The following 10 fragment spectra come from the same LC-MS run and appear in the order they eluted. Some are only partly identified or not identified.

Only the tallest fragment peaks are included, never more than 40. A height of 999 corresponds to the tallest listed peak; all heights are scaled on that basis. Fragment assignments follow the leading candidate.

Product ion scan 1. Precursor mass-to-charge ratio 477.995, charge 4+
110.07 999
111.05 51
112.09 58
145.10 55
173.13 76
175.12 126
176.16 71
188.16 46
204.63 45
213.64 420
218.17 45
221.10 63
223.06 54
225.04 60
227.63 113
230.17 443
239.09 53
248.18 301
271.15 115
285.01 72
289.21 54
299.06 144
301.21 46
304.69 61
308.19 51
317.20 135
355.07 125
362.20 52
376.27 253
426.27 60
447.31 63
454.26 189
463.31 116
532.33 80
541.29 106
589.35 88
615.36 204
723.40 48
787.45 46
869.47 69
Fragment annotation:
  110.07 imm H
  227.63 b2^2+
  230.17 whole tag
  271.15 b3^2+
  289.21 a1
  317.20 b1
  362.20 b5-H2O^2+
  376.27 y1
  426.27 a2
  454.26 b2
  463.31 y2
  532.33 y3-H3PO4
  541.29 b3
  723.40 b5-H2O
  869.47 b6
Possible identities:
* (+229.16)-SHSLSQHTATS(+79.97)SK(+229.16) [35%]
* (+229.16)-SHSLS(+79.97)QHTATSSK(+229.16) [30%]
* (+229.16)-SHSLSQHT(+79.97)ATSSK(+229.16) [15%]
* (+229.16)-SHSLSQHTAT(+79.97)SSK(+229.16) [10%]
Protein match: Nuclear pore complex protein Nup153 (NUP153, P49790); Species: Homo sapiens; Measured neutral mass: 1907.951 Da

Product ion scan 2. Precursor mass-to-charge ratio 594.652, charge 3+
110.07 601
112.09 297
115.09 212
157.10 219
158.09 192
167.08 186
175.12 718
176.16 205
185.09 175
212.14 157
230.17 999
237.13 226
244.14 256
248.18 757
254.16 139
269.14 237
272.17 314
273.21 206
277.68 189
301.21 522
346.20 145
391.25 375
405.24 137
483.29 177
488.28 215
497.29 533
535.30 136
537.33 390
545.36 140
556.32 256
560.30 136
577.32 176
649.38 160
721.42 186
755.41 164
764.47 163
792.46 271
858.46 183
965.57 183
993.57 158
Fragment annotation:
  112.09 imm R-NH3
  158.09 y1-NH3
  175.12 y1
  230.17 whole tag
  244.14 y2-H3PO4
  273.21 a1
  277.68 b3^2+
  301.21 b1
  346.20 y6-H3PO4^2+
  405.24 b6^2+
  488.28 b8-H2O^2+
  497.29 b8^2+
  537.33 b3-NH3
  721.42 b5-NH3
  792.46 b6-NH3
  965.57 a8
  993.57 b8
Possible identities:
* (+229.16)-APRPSAPSPPPRS(+79.97)R [90%]
Protein match: LysM and putative peptidoglycan-binding domain-containing protein 2 (LYSMD2, Q8IV50); Species: Homo sapiens; Measured neutral mass: 1780.934 Da

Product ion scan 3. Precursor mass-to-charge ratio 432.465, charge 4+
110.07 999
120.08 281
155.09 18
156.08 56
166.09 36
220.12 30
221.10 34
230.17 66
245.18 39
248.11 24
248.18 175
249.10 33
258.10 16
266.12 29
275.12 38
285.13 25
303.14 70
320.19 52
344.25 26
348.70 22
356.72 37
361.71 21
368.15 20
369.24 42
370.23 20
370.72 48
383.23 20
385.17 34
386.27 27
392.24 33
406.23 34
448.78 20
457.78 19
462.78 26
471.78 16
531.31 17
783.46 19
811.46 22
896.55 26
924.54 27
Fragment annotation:
  110.07 imm H
  120.08 imm F
  166.09 y1
  230.17 whole tag
  266.12 int HQ
  275.12 int HH
  285.13 y2-H2O
  303.14 y2
  320.19 b4-H3PO4^2+
  370.72 b5-H3PO4^2+
  386.27 b1
  406.23 b6-H3PO4^2+
  462.78 b7-H3PO4^2+
  531.31 b8-H3PO4^2+
  811.46 b6-H3PO4
  924.54 b7-H3PO4
Possible identities:
* (+229.16)-RPSS(+79.97)TALHQHHF [50%]
* (+229.16)-RPS(+79.97)STALHQHHF [40%]
Protein match: LIM domain-containing protein 1 (LIMD1, Q9UGP4); Species: Homo sapiens; Measured neutral mass: 1725.831 Da

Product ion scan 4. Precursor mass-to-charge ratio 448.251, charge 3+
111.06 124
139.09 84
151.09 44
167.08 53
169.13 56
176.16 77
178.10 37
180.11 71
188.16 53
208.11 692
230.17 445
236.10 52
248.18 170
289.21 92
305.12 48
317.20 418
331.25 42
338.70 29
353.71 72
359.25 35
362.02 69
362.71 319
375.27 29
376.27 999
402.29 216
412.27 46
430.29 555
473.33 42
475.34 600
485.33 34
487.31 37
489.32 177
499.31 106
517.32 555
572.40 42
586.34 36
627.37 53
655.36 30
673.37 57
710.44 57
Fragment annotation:
  230.17 whole tag
  289.21 a1
  317.20 b1
  359.25 y1-NH3
  376.27 y1
  402.29 a2
  412.27 b2-H2O
  430.29 b2
  475.34 y2
  489.32 a3
  499.31 b3-H2O
  517.32 b3
  572.40 y3
  586.34 b4-H2O
  673.37 b5-H3PO4
Possible identities:
* (+229.16)-SLSSS(+79.97)PVK(+229.16) [85%]
* (+229.16)-SLSS(+79.97)SPVK(+229.16) [10%]
Protein match: Cdc42 effector protein 4 (CDC42EP4, Q9H3Q1); Species: Homo sapiens; Measured neutral mass: 1341.731 Da

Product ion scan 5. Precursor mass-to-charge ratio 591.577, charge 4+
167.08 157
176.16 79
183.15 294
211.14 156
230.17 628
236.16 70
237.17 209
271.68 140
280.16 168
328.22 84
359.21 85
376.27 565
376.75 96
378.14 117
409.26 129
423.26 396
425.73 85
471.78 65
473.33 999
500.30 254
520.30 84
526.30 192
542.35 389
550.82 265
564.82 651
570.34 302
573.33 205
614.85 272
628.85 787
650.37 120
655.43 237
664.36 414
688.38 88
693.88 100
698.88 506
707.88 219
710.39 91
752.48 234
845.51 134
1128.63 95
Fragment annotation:
  183.15 int PL-CO
  211.14 int PL
  230.17 whole tag
  237.17 y2^2+
  271.68 y3-H3PO4^2+
  328.22 y4-H3PO4^2+
  359.21 b1
  376.27 y1
  376.75 y5-H3PO4^2+
  378.14 int PLS(+79.97)
  423.26 b3^2+
  425.73 y5^2+
  471.78 b4^2+
  473.33 y2
  500.30 b5^2+
  542.35 y3-H3PO4
  564.82 b6^2+
  628.85 b7^2+
  655.43 y4-H3PO4
  664.36 b8^2+
  698.88 b9-H2O^2+
  707.88 b9^2+
  752.48 y5-H3PO4
  845.51 b3
  1128.63 b6
Possible identities:
* (+229.16)-EK(+229.16)EPGEQASVPLS(+79.97)PK(+229.16) [99%]
Protein match: Huntingtin (HTT, P42858); Species: Homo sapiens; Measured neutral mass: 2362.279 Da

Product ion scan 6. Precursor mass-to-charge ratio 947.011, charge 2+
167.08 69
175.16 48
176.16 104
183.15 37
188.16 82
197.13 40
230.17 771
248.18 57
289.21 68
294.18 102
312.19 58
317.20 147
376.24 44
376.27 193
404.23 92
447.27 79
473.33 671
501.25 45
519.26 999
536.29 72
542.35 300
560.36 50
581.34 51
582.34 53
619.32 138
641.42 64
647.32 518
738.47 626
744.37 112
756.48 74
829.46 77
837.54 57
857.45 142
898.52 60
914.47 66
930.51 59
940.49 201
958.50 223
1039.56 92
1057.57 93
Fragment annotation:
  197.13 int VP
  230.17 whole tag
  289.21 a1
  294.18 int PLT-H2O
  312.19 int PLT
  317.20 b1
  376.24 a2
  376.27 y1
  404.23 b2
  473.33 y2
  501.25 b3-H2O
  519.26 b3
  542.35 y3-H3PO4
  619.32 a4
  641.42 y4-H3PO4
  647.32 b4
  738.47 y5-H3PO4
  744.37 b5
  829.46 a6
  837.54 y6-H3PO4
  857.45 b6
  930.51 a7
  940.49 b7-H2O
  958.50 b7
  1039.56 b8-H2O
  1057.57 b8
Possible identities:
* (+229.16)-SSDQPLTVPVS(+79.97)PK(+229.16) [99%]
Protein match: Targeting protein for Xklp2 (TPX2, Q9ULW0); Species: Homo sapiens; Measured neutral mass: 1892.007 Da

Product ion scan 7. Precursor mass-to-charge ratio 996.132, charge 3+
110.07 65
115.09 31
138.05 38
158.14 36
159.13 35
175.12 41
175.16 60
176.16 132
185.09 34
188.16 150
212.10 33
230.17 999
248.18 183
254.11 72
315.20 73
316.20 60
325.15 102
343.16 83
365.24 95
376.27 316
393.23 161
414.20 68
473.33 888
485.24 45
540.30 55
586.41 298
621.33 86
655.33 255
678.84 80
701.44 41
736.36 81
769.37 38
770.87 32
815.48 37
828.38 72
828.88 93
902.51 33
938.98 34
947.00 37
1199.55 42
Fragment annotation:
  230.17 whole tag
  343.16 int NDL
  365.24 a1
  376.27 y1
  393.23 b1
  473.33 y2
  540.30 b2
  586.41 y3
  621.33 b6^2+
  655.33 b3
  678.84 b7^2+
  701.44 y4
  736.36 b8^2+
  769.37 b4
  770.87 b9-H3PO4^2+
  815.48 y5
  828.38 b10-H3PO4^2+
  828.88 b10-H3PO4^2+ isotope
  902.51 y6
Possible identities:
* (+229.16)-YFDNK(+229.16)DDDS(+79.97)DTETSNDLPK(+229.16) [98%]
Protein match: Zinc finger protein 639 (ZNF639, Q9UID6); Species: Homo sapiens; Measured neutral mass: 2985.374 Da

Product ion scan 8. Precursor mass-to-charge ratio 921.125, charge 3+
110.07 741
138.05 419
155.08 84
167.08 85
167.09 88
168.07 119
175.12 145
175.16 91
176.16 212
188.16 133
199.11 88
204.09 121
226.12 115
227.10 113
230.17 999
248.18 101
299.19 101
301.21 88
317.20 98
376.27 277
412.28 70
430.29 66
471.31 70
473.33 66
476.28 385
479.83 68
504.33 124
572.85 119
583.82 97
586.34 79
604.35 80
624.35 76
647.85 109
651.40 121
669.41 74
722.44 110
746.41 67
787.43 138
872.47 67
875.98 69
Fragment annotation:
  175.12 y1
  230.17 whole tag
  317.20 b1
  412.28 b2-H2O
  430.29 b2
  476.28 y4
  572.85 y8^2+
  586.34 b4-H2O
  604.35 b4
  746.41 y11^2+
  787.43 y7
Possible identities:
* (+229.16)-SISSPS(+79.97)VSSETMDK(+229.16)PVDLSTR [40%]
* (+229.16)-SISS(+79.97)PSVSSETMDK(+229.16)PVDLSTR [15%]
* (+229.16)-SISSPSVS(+79.97)SETMDK(+229.16)PVDLSTR [15%]
* (+229.16)-SISSPSVSS(+79.97)ETMDK(+229.16)PVDLSTR [10%]
Measured neutral mass: 2760.353 Da

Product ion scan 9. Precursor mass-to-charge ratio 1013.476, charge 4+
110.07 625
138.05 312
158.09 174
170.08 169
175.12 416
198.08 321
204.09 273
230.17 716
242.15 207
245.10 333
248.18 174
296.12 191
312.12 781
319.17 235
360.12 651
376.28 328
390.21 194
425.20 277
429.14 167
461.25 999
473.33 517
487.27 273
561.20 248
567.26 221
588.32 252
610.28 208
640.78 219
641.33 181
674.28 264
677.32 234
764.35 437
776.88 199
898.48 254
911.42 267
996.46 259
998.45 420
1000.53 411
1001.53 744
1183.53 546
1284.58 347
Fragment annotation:
  110.07 imm H
  158.09 y1-NH3
  175.12 y1
  230.17 whole tag
  242.15 int IQ
  245.10 int PM(+15.99)
  319.17 y3
  360.12 int PM(+15.99)D
  390.21 y4
  461.25 y5
  487.27 b3-H2O
  561.20 int PM(+15.99)DSN
  567.26 b8^2+
  588.32 b4-H3PO4
  640.78 b9^2+
  641.33 b10-H3PO4^2+
  674.28 int PM(+15.99)DSNL
  677.32 y7
  764.35 y8
  898.48 b7-H3PO4
  911.42 y9
  996.46 b7
  998.45 y10
  1183.53 y12
  1284.58 y13
Possible identities:
* (+229.16)-STST(+79.97)PNVHM(+15.99)VSTTAPM(+15.99)DSNLIQLTGQSFSTDAAGSR [35%]
* (+229.16)-STS(+79.97)TPNVHM(+15.99)VSTTAPM(+15.99)DSNLIQLTGQSFSTDAAGSR [25%]
* (+229.16)-ST(+79.97)STPNVHM(+15.99)VSTTAPM(+15.99)DSNLIQLTGQSFSTDAAGSR [15%]
* (+229.16)-S(+79.97)TSTPNVHM(+15.99)VSTTAPM(+15.99)DSNLIQLTGQSFSTDAAGSR [15%]
Protein match: Serine/threonine-protein kinase A-Raf (ARAF, P10398); Species: Homo sapiens; Measured neutral mass: 4049.875 Da

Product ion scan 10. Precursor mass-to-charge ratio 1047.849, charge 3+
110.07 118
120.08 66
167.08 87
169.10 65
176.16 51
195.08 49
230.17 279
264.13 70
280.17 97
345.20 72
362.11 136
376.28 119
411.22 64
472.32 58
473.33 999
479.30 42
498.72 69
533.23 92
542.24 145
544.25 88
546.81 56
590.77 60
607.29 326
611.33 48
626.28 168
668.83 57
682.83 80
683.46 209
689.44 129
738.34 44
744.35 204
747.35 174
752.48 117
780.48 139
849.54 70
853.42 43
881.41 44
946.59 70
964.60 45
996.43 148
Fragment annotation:
  110.07 imm H
  120.08 imm F
  169.10 int PA
  230.17 whole tag
  345.20 b1
  362.11 int PPS(+79.97)
  376.28 y1
  411.22 int PALE
  473.33 y2
  498.72 b6^2+
  533.23 b7-H2O^2+
  542.24 b7^2+
  590.77 b8^2+
  607.29 b3
  626.28 b9^2+
  682.83 b10^2+
  683.46 y4
  738.34 b11-H2O^2+
  744.35 b4
  747.35 b11^2+
  752.48 y5-H3PO4
  849.54 y6-H3PO4
  853.42 a5
  881.41 b5
  946.59 y7-H3PO4
  996.43 b6
Possible identities:
* (+229.16)-DFDHHDSPALEVFTEQPPS(+79.97)PLPK(+229.16) [98%]
Protein match: Transmembrane protein 131 (TMEM131, Q92545); Species: Homo sapiens; Measured neutral mass: 3140.525 Da

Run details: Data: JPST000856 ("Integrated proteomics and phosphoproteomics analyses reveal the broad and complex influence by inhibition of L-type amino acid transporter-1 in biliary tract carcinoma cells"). Sample species: Homo sapiens. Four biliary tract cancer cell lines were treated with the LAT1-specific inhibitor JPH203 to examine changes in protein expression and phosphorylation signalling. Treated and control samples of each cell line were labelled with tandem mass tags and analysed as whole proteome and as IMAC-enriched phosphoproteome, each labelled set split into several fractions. The sample: strain: KKU-100; material: biliary tract cancer cells; extract: IMAC phosphopeptide enrichment. Enzyme used for proteolysis: trypsin. These spectra were measured on Q Exactive.